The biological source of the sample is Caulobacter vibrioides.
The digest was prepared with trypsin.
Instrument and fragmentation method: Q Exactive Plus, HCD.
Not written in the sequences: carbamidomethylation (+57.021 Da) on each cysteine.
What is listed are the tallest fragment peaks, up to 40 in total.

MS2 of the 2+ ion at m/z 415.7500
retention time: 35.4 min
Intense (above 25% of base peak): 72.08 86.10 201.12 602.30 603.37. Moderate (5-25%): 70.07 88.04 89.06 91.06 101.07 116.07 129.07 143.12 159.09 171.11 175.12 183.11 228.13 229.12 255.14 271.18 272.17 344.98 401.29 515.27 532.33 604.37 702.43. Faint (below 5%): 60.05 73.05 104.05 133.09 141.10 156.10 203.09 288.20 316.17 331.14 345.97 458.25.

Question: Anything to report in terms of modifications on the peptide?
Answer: Negative.

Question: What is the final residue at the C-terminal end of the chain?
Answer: R, arginine.

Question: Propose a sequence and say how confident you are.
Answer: GAVAMLIR
How sure: firm, 99%
Other contenders: none close

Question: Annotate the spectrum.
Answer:
72.08 → V immonium
86.10 → L/I immonium
532.33 → y4
175.12 → y1
228.13 → b3
101.07 → a2
401.29 → y3
129.07 → b2
143.12 → internal AV-CO
702.43 → y6
171.11 → internal AV
271.18 → y2-NH3
288.20 → y2
316.17 → internal AML
104.05 → M immonium
203.09 → internal AM

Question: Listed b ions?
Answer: b2 and b3.

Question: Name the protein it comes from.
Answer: Carboxypeptidase Q (CCNA_02627, A0A0H3CB13), residues 184 to 191.

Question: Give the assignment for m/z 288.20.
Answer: The signal at m/z 288.20 is annotated y2: the last 2 residues (IR), charge 1+.

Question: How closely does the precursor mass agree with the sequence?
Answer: Against the calculated m/z of 415.7495, the error is +1.3 ppm.